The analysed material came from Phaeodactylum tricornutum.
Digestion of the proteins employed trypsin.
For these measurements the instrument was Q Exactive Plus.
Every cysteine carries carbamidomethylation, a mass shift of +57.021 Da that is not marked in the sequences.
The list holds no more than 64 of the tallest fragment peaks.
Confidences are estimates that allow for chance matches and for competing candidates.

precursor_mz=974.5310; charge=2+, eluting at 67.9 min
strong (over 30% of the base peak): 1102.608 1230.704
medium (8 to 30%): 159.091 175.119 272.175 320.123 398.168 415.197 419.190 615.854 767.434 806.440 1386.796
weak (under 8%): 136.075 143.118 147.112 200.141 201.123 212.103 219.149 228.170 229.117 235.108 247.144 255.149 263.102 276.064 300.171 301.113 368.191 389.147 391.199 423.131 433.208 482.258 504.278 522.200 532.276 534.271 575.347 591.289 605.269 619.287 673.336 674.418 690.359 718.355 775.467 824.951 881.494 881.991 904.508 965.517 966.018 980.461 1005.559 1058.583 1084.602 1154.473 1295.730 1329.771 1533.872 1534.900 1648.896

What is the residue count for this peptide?
Residues: 17.

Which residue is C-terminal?
Arginine, i.e. R.

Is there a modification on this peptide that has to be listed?
No, nothing to report.

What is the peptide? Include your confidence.
WLDFGVKPTETVSSLLR
Estimated probability: 99%

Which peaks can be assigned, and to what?
159.09 (immonium W), 175.12 (y1+), 201.12 (internal TV), 228.17 (internal VK), 229.12 (internal LD), 235.11 (internal DF-CO), 263.10 (internal DF), 272.18 (a2+), 300.17 (b2+), 320.12 (internal DFG), 415.20 (b3+), 419.19 (internal DFGV), 433.21 (internal LDFG), 575.35 (y5+), 591.29 (a5+), 615.85 (y11++), 619.29 (b5+), 674.42 (y6+), 690.36 (a6+), 718.36 (b6+), 767.43 (y14++), 775.47 (y7+), 824.95 (y15++), 881.49 (y16++), 881.99 (y16++ iso1), 904.51 (y8+), 965.52 (precursor-H2O++), 966.02 (precursor-NH3++), 1005.56 (y9+), 1084.60 (y10-H2O+), 1102.61 (y10+), 1230.70 (y11+), 1329.77 (y12+), 1386.80 (y13+), 1533.87 (y14+), 1648.90 (y15+)